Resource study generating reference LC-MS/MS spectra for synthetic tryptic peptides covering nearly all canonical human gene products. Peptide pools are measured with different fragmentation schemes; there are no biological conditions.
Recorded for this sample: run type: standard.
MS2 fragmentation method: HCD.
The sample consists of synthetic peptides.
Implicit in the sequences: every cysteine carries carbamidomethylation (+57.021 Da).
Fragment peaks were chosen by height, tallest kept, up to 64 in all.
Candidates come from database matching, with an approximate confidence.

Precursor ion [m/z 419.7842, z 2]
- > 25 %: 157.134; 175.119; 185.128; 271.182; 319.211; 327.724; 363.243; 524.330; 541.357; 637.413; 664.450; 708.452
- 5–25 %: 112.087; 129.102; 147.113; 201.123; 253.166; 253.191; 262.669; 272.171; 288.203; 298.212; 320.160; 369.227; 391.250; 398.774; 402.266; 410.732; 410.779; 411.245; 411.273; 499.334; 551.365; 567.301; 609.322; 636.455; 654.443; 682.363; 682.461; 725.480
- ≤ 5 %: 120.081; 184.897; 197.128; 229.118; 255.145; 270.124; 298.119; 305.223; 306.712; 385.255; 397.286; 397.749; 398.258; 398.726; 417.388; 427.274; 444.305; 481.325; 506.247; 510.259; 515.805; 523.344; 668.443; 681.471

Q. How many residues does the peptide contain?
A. The peptide has 7 residues.

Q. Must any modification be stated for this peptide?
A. No reportable modification.

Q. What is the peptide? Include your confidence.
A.
* LALPRIR [0.99]

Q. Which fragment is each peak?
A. immonium R-NH3 (112.087), a2 (157.134), y1 (175.119), b2 (185.128), y4-NH3^2 (262.669), y4^2 (271.182), y2 (288.203), b3 (298.212), y5-NH3^2 (319.211), y5^2 (327.724), y6^2 (363.243), parent-H2O^2 (410.779), parent-NH3^2 (411.273), y3-NH3 (427.274), y3 (444.305), y4-H2O (523.344), y4-NH3 (524.330), y4 (541.357), b5 (551.365), a6 (636.455), y5-NH3 (637.413), y5 (654.443), b6 (664.450), y6-NH3 (708.452), y6 (725.480)

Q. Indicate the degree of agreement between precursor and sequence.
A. The theoretical m/z is 419.7847, which gives an error of -1.2 ppm.

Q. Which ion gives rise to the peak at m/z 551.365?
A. That peak, m/z 551.365, is b5: the first 5 residues (LALPR), charge 1+.